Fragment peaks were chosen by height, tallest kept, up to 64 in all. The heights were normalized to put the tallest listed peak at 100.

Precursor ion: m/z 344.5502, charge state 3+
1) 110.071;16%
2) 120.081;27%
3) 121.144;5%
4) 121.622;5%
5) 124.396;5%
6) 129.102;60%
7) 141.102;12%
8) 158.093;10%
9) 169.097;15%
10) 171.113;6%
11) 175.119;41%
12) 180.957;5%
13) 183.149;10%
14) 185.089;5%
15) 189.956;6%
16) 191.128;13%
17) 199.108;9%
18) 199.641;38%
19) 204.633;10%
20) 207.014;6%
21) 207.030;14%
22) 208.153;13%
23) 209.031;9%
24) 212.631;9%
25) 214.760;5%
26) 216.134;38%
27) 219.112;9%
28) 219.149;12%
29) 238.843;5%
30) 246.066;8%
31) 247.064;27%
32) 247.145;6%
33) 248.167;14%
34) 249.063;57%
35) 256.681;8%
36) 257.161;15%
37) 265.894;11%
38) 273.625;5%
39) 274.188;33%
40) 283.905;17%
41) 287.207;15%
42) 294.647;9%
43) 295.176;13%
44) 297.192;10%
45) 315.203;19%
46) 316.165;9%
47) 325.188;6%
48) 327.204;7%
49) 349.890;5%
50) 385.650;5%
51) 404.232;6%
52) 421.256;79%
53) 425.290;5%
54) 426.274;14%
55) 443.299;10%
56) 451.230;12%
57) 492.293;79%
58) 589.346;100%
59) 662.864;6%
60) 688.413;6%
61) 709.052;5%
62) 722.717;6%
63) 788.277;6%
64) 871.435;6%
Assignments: y1 +R at 175.12, y2 +V at 274.19, y3 +F at 421.26, y4 +A at 492.29, y5 +P at 589.35, y5^2 at 295.18, y6 +V at 688.41, b2 +KS at 216.13, b4 +KV at 443.30, y1-NH3 at 158.09, y2-NH3 at 257.16, y3-NH3 at 404.23, b2-NH3 at 199.11, b3-NH3 at 327.20, b4-H2O at 425.29, b4-NH3 at 426.27, b6-H2O^2 at 297.19, internal-PA-CO at 141.10, internal-PA at 169.10, internal-AF at 219.11, internal-FV-CO at 219.15, internal-FV at 247.15, internal-SKV at 315.20, internal-PAF at 316.17, Imm-F at 120.08
Best hit: KSKVPAFVR
Confidence: secure
Other candidates: none
PTMs: none; Molecular formula: C48H82N14O11; Theoretical neutral mass: 1030.6287 Da; Precursor mass error: +0.0 ppm; Explained intensity: 55%; Cleavages seen: 7 of 8; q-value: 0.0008; From protein: Phosphatidylinositol transfer protein beta isoform (PITPNB, P48739); Organism: Homo sapiens; Precursor neutral mass: 1030.629 Da; Residues whose order the peaks leave open: K1-S2

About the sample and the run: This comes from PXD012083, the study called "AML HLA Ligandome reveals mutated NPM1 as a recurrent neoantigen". The biological material was derived from Homo sapiens. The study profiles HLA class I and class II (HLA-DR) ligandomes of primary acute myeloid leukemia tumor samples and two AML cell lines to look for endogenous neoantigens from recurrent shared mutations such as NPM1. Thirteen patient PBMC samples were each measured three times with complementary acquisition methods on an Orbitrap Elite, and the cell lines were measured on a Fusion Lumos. Experimental condition: material: peripheral blood mononuclear cells; clinical group: acute myeloid leukemia; extract: HLA-bound peptides (immunoprecipitation). The peptides under study were measured in the absence of a protease digestion step. Fragmented using HCD.